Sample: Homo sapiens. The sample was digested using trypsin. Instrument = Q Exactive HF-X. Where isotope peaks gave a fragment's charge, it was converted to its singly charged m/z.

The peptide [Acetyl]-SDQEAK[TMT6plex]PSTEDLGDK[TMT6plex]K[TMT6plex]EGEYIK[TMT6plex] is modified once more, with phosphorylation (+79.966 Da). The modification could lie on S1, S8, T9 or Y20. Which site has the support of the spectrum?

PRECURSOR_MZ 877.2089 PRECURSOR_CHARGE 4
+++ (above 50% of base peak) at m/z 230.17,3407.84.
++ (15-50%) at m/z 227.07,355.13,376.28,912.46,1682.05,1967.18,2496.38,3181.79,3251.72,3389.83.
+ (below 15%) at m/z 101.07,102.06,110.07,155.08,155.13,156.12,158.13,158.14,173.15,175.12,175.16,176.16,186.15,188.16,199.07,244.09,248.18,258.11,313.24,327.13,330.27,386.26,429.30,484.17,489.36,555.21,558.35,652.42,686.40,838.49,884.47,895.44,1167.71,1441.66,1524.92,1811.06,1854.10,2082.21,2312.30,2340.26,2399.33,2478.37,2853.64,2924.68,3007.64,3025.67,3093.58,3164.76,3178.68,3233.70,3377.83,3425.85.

With the modification at S1, the peptide reads [Acetyl]-S[Phospho]DQEAK[TMT6plex]PSTEDLGDK[TMT6plex]K[TMT6plex]EGEYIK[TMT6plex]. For y16 at 2496.38, y18 at 2924.68 and y20 at 3181.79, S1 gives a match and placement on S8 gives none. The site that agrees with y16 at 2496.38, y18 at 2924.68 and y20 at 3181.79 is S1 and not T9. Take y8 at 1682.05, y11 at 1967.18 and y16 at 2496.38: this evidence fits S1 and not Y20.

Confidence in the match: 0.99
Peaks accounted for:
101.07 immonium Q
102.06 immonium E
227.07 b2-H3PO4
230.17 cleaved tag
355.13 b3-H3PO4
376.28 y1
484.17 b4-H3PO4
489.36 y2
555.21 b5-H3PO4
558.35 EAK[TMT6plex] internal
652.42 y3
686.40 QEAK[TMT6plex] internal
838.49 y5
912.46 b6-H3PO4
1441.66 b11-H3PO4
1682.05 y8
1854.10 y10
1967.18 y11
2082.21 y12
2312.30 y14
2399.33 y15
2478.37 y16-H2O
2496.38 y16
2853.64 y17
2924.68 y18
3164.76 y20-NH3
3181.79 y20